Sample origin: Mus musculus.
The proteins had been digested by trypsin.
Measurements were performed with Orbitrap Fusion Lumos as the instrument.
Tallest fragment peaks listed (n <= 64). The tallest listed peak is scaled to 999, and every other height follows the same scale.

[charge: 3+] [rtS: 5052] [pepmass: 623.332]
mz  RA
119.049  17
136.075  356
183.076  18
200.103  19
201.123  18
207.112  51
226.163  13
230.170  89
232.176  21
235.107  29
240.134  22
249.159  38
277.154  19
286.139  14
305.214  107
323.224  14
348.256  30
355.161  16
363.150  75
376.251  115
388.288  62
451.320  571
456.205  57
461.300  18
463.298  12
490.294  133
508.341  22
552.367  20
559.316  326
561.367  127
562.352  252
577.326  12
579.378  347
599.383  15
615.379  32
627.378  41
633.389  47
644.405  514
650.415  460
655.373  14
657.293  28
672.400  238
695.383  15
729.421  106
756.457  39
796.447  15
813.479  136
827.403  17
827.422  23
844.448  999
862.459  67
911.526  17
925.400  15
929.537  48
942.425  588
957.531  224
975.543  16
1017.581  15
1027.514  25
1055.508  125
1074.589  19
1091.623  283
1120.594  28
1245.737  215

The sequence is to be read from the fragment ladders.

A precursor at m/z 623.332 with charge 3+ means a neutral mass of 1866.974 Da.

The y-ion series, read from the C-terminus, with a start of 19.018 (water plus a proton):
y1 451.320: +432.302 = K(+304.21)
y2 579.378: +128.058 = Q
y3 650.415: +71.037 = A
y4 813.479: +163.064 = Y
What remains between the final y ion and the whole peptide (MH+)? 1054.50 = an unread stretch

With a proton (1.007) as the starting point, the b ladder from the N-terminus reads:
b1 376.251: +375.244 = A with the terminal +304.21
b2 490.294: +114.043 = N
b3 657.293: +166.999 = S(+79.97)
b5 827.403: +170.110 = a gap that may be A + V, or G + L/I (this step gives no order)
b6 942.425: +115.022 = D
b7 1055.508: +113.083 = L/I

These steps get as far as [+304.2071]-ANS[+79.9663]<170.110>DLYAQK[+304.2071], leaving the gaps open. Mass does not tell L from I, so L stands for either.

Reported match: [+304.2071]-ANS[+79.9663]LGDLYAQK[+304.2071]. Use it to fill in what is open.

The gap of 170.110 is LG, calculated 170.106.
Peptide mass: 1866.974 Da (calculated).

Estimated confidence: confident, 99%
Assignments:
m/z 844.45: b6-H3PO4
m/z 942.43: b6
m/z 451.32: y1
m/z 650.42: y3
m/z 136.08: imm Y
m/z 579.38: y2
m/z 559.32: b3-H3PO4
m/z 562.35: y2-NH3
m/z 672.40: b4-H3PO4
m/z 957.53: b7-H3PO4
m/z 813.48: y4
m/z 490.29: b2
m/z 561.37: y2-H2O
m/z 1055.51: b7
m/z 376.25: b1
m/z 305.21: cleaved tag
m/z 729.42: b5-H3PO4
m/z 207.11: internal YA-CO
m/z 633.39: y3-NH3
m/z 249.16: internal LY-CO
m/z 348.26: a1
m/z 235.11: internal YA
m/z 657.29: b3
m/z 1120.59: b8-H3PO4
m/z 1027.51: a7
m/z 277.15: internal LY
m/z 200.10: internal AQ
m/z 827.40: b5
m/z 925.40: b6-NH3
m/z 796.45: y4-NH3
m/z 286.14: internal LGD
m/z 226.16: y1^2